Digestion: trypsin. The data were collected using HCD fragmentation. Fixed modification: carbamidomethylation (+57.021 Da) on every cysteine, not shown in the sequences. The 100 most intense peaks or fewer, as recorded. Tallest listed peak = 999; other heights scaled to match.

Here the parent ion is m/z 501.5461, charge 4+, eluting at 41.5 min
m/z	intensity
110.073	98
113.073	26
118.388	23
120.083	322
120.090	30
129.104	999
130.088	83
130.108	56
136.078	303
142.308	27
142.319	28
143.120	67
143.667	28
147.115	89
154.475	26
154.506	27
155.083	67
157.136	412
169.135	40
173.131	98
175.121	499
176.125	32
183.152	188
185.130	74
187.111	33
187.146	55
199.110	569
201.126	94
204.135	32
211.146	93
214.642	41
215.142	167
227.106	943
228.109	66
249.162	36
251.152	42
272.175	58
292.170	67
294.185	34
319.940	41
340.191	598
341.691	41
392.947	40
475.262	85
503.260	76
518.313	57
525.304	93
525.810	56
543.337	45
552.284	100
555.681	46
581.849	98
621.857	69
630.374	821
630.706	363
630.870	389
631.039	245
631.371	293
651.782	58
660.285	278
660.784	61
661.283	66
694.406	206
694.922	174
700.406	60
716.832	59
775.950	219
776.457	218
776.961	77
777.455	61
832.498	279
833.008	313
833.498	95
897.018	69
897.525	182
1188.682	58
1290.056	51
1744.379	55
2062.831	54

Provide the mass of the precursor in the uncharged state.
2002.155 Da, where the mass equals 4 times (m/z − 1.00728).

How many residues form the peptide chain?
The peptide is 16 residues long.

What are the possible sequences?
{"IPELYKPIFRVESQKR": 0.99}

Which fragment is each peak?
- 630.374: y10 2+
- 340.191: b3
- 175.121: y1
- 120.083: F immonium
- 136.078: Y immonium
- 832.498: y13 2+
- 775.950: y12 2+
- 776.457: y12 2+ M+1
- 183.152: a2
- 581.849: y9 2+
- 211.146: b2
- 525.304: y8 2+
- 776.961: y12 2+ M+2
- 503.260: internal PELY
- 621.857: y10-NH3 2+
- 897.018: y14 2+
- 518.313: y4
- 525.810: y8 2+ M+1
- 176.125: y1 M+1